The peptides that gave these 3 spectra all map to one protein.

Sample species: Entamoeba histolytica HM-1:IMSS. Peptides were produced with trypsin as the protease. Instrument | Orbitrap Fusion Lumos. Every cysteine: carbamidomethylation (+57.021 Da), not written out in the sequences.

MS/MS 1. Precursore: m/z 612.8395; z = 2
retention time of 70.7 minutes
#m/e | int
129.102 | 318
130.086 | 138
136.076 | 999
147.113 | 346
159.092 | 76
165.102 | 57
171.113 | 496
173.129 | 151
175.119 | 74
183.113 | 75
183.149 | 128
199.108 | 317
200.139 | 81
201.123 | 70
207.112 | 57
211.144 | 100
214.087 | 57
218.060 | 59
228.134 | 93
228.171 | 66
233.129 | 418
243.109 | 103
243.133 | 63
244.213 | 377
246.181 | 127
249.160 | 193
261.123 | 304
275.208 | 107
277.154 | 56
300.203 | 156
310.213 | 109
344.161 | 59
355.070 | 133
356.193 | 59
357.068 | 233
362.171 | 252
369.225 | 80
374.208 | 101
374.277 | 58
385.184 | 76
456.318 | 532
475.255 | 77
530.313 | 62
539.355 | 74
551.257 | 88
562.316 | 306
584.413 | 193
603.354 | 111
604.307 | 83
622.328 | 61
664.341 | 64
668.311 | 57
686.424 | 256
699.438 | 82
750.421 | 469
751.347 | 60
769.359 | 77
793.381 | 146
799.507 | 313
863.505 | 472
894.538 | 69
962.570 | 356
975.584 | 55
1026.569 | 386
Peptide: TPYLFM[Oxidation]PLVK
How sure: 99%
Peak assignments: 147.11 y(1) | 246.18 y(2) | 456.32 y(4) | 603.35 y(5) | 750.42 y(6) | 863.51 y(7) | 1026.57 y(8) | 562.32 y(9)++ | 199.11 b(2) | 362.17 b(3) | 475.26 b(4) | 622.33 b(5) | 769.36 b(6) | 129.10 y(1)-H2O | 130.09 y(1)-NH3 | 228.17 y(2)-H2O | 539.36 y(5)-CH4SO | 686.42 y(6)-CH4SO | 799.51 y(7)-CH4SO | 962.57 y(8)-CH4SO | 530.31 y(9)-CH4SO++ | 344.16 b(3)-H2O | 604.31 b(5)-H2O | 751.35 b(6)-H2O | 171.11 a(2) | 183.15 int PL-CO | 211.14 int PL | 233.13 int PY-CO | 249.16 int YL-CO | 261.12 int PY | 277.15 int YL | 310.21 int PLV | 374.21 int PYL | 668.31 int PYLFM[Oxidation] | 136.08 immonium Y

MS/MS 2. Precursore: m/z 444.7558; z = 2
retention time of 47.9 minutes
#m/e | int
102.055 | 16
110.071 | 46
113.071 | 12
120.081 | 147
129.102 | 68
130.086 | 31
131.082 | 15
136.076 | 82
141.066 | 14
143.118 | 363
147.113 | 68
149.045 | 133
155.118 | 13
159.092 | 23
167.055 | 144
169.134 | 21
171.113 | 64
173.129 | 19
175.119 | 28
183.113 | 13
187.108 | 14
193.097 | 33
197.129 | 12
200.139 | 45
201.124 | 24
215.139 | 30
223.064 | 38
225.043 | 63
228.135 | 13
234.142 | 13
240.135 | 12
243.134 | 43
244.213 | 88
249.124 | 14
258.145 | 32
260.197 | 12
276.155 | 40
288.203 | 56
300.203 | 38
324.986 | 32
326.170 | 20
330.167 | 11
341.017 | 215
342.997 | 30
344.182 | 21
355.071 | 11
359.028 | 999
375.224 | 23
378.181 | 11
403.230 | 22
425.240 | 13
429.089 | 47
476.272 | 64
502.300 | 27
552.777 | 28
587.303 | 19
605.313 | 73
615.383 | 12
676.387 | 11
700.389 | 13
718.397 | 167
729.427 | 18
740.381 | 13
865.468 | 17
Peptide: GILETVEK
How sure: 99%
Peak assignments: 147.11 y(1) | 276.16 y(2) | 375.22 y(3) | 476.27 y(4) | 605.31 y(5) | 718.40 y(6) | 171.11 b(2) | 129.10 y(1)-H2O | 130.09 y(1)-NH3 | 258.15 y(2)-H2O | 587.30 y(5)-H2O | 700.39 y(6)-H2O | 143.12 a(2) | 326.17 int LET-H2O | 330.17 int ETV | 344.18 int LET | 102.06 immonium E

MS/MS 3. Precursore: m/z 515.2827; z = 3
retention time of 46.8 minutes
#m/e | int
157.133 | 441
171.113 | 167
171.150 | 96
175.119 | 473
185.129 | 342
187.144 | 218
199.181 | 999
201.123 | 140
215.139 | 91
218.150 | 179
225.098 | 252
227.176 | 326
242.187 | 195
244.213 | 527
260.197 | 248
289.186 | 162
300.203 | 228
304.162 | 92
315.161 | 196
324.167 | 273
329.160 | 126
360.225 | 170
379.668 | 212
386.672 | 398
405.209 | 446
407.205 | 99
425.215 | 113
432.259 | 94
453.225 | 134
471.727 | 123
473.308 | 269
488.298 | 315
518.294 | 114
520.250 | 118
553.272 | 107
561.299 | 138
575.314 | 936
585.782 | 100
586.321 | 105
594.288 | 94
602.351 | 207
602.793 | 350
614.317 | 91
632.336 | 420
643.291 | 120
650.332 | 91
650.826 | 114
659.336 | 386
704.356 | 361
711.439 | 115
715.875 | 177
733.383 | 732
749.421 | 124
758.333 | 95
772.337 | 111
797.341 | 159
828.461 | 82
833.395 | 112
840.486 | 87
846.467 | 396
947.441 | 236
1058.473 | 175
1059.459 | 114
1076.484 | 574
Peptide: LLLKENEEGLTER
How sure: 99%
Peak assignments: 175.12 y(1) | 304.16 y(2) | 405.21 y(3) | 518.29 y(4) | 575.31 y(5) | 704.36 y(6) | 833.40 y(7) | 947.44 y(8) | 1076.48 y(9) | 602.79 y(10)++ | 659.34 y(11)++ | 715.88 y(12)++ | 227.18 b(2) | 711.44 b(6) | 840.49 b(7) | 1058.47 y(9)-H2O | 1059.46 y(9)-NH3 | 650.33 y(11)-H2O++ | 650.83 y(11)-NH3++ | 199.18 a(2) | 171.11 int GL | 187.14 int LT-CO | 215.14 int LT | 242.19 int LK
Probably mixed in: SHVTQEDFELAAAK/3 at m/z 515.92, with 218.15 y(2) | 225.10 b(2) | 289.19 y(3) | 324.17 b(3) | 360.23 y(4) | 425.22 b(4) | 473.31 y(5) | 553.27 b(5) | 602.35 y(6) | 749.42 y(7) | 797.34 b(7)

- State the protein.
  Long-chain-fatty-acid--CoA ligase, putative (EHI_147010, C4M8T2).

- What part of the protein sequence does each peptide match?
  GILETVEK (355-362), TPYLFMPLVK (389-398), LLLKENEEGLTER (624-636).

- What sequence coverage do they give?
  5% of the protein: 31 of 682 residues.